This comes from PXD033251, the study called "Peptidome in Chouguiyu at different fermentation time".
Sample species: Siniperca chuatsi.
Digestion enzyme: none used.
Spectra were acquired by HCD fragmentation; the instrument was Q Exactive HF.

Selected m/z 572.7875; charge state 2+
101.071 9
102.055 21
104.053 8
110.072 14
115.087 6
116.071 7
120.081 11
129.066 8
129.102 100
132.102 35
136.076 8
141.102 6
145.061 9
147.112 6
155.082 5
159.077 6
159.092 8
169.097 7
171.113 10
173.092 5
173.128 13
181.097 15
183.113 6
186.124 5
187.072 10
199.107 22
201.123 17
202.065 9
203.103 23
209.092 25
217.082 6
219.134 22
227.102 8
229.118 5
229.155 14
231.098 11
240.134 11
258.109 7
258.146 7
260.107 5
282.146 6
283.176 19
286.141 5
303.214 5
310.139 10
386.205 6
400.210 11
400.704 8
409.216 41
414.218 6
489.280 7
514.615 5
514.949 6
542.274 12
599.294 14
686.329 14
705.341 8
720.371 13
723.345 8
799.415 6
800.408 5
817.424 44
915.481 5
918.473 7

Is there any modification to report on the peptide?
No reportable modification.

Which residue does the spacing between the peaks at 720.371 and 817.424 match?
A difference of 97.053 is observed; it matches proline (P), residue mass 97.053.

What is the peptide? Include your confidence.
* EPTPGKMQGSL	99%

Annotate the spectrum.
132.10	y1
219.13	y2
720.37	y7
817.42	y8
409.22	y8²⁺
918.47	y9
227.10	b2
201.12	y2-H2O
258.15	y3-H2O
386.21	y4-H2O
799.42	y8-H2O
400.21	y8-H2O²⁺
400.70	y8-NH3²⁺
209.09	b2-H2O
310.14	b3-H2O
723.35	b7-H2O
102.06	a1
199.11	a2
145.06	int(GS)
155.08	int(PG)
186.12	int(GK)
260.11	int(MQ)
283.18	int(PGK)
414.22	int(PGKM)
542.27	int(PGKMQ)
599.29	int(PGKMQG)
101.07	imm Q
104.05	imm M

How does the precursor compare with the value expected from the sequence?
The theoretical value, m/z 572.7870, yields a relative error of +0.9 ppm.